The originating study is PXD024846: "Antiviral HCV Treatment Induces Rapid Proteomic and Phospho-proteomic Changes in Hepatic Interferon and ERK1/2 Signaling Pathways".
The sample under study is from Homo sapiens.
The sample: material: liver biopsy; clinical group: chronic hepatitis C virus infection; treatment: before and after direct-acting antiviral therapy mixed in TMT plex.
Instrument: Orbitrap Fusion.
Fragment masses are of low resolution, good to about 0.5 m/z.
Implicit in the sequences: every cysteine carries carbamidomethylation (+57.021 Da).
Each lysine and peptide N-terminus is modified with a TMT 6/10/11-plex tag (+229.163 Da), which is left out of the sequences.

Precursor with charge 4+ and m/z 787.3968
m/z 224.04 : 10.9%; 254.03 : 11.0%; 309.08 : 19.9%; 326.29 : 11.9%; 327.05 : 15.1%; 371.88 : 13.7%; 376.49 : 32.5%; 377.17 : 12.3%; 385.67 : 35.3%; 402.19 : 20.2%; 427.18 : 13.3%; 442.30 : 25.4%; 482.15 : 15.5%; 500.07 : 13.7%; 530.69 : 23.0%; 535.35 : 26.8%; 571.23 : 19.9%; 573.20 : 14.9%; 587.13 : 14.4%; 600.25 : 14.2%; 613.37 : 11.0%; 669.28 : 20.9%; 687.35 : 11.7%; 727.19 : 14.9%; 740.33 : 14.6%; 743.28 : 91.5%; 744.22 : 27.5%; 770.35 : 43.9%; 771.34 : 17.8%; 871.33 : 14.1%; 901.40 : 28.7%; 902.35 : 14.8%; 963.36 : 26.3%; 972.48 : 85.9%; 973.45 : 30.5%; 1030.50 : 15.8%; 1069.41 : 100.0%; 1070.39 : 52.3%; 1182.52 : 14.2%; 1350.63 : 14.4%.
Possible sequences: no reliable match
Observed mass: 3145.558 Da